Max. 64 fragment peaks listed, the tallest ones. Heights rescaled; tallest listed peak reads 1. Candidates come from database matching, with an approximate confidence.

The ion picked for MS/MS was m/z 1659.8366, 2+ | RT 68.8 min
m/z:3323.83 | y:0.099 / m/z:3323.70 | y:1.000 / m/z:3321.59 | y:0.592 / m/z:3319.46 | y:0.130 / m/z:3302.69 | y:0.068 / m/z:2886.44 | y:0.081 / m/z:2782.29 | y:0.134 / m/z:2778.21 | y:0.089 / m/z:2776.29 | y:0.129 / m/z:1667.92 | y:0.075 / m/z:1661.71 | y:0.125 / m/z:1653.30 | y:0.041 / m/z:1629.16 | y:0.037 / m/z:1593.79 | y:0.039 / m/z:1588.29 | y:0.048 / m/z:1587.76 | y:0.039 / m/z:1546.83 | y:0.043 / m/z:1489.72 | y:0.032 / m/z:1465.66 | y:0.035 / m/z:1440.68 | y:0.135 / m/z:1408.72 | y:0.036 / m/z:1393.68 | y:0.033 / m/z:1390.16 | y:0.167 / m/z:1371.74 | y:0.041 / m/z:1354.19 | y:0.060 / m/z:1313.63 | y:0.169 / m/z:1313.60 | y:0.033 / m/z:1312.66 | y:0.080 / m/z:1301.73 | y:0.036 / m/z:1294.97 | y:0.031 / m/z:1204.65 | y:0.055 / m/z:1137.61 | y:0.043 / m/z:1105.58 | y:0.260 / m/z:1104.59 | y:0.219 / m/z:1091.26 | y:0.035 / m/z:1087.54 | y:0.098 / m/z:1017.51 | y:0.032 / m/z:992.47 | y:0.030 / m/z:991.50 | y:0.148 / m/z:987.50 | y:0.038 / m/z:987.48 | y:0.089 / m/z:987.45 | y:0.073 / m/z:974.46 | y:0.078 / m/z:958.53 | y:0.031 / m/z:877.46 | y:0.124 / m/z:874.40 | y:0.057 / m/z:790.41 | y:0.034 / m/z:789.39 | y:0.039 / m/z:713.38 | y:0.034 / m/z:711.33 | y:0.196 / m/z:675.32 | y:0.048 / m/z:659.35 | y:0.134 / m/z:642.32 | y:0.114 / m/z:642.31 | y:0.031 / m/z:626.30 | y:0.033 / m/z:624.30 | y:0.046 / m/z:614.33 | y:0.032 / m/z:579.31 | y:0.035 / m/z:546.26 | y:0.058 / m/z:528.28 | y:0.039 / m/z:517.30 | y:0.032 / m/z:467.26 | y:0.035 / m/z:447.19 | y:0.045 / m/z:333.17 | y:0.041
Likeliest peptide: IGFNAGVFANIPVASSFSVQPEVLYSQYGEK [90%]
Elemental formula: C154H228N36O46
Theoretical neutral mass: 3317.6608 Da
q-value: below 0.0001
Measured neutral mass: 3317.659 Da
Matched peaks: 333.17 (y3) | 624.30 (y5) | 642.32 (b7-NH3) | 659.35 (b7) | 711.33 (y6) | 789.39 (b8-NH3) | 874.40 (y7) | 877.46 (b9) | 974.46 (y17++) | 987.48 (y8) | 991.50 (b10) | 1087.54 (b11-NH3) | 1104.59 (b11) | 1105.58 (b11 13C) | 1312.66 (y11) | 1371.74 (b14) | 1408.72 (y26++) | 1440.68 (y12)

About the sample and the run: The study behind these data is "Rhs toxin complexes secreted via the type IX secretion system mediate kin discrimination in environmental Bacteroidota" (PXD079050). Sample source (organism): Chryseobacterium nematophagum. Sample details: material: culture supernatant (secreted proteins); time: overnight culture; extract: TCA precipitation. The digestion used trypsin. These spectra were measured on timsTOF HT.